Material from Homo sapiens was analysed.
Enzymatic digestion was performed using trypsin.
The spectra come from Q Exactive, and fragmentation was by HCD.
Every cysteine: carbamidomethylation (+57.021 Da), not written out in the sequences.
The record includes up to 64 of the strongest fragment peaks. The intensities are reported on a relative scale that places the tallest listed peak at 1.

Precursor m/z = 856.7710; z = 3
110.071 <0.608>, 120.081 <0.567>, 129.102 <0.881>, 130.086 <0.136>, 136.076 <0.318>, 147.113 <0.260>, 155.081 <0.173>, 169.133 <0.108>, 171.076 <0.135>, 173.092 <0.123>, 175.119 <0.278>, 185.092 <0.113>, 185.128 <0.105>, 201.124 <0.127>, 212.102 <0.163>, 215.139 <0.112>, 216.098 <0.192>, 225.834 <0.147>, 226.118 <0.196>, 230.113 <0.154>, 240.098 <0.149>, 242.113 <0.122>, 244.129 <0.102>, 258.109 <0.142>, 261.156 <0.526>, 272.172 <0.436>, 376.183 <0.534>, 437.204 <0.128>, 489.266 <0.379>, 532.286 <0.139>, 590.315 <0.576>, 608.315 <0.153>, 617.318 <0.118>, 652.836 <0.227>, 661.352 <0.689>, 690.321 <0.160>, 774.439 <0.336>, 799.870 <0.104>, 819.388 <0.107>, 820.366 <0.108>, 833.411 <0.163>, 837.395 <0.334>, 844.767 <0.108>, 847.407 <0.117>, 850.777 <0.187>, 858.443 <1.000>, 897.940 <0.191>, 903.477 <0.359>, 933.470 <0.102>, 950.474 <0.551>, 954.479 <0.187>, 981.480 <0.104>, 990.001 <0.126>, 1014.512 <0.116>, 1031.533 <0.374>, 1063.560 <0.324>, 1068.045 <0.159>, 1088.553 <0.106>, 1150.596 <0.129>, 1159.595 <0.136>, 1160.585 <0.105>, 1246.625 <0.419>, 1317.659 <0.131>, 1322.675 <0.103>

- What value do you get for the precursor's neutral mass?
  2567.291 Da [(m/z − 1.00728) × 3].

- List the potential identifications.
  KTQMNSFLLSTASQQEIATLDNK (very high)

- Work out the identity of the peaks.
  - y1, 147.113
- y2, 261.156
- y3, 376.183
- y4, 489.266
- y5, 590.315
- y6, 661.352
- y7, 774.439
- y8, 903.477
- y9, 1031.533
- y10, 1159.595
- y11, 1246.625
- y12, 1317.659
- b6, 690.321
- b7, 837.395
- b8, 950.474
- b9, 1063.560
- b9^2+, 532.286
- b10, 1150.596
- b12, 1322.675
- b15^2+, 833.411
- b16^2+, 897.940
- b17^2+, 954.479
- b18^2+, 990.001
- y1-H2O, 129.102
- y1-NH3, 130.086
- y2-NH3, 244.129
- y9-NH3, 1014.512
- b7-H2O, 819.388
- b7-NH3, 820.366
- b11-H2O^2+, 617.318
- b12-H2O^2+, 652.836
- b18-NH3^2+, 981.480
- b20-NH3^2+, 1088.553
- internal TA-H2O, 155.081
- internal TA, 173.092
- internal IA, 185.128
- internal LS, 201.124
- internal TQ-H2O, 212.102
- internal TL, 215.139
- internal SQ, 216.098
- internal TQ, 230.113
- internal QE-H2O, 240.098
- internal QE, 258.109
- Imm-F, 120.081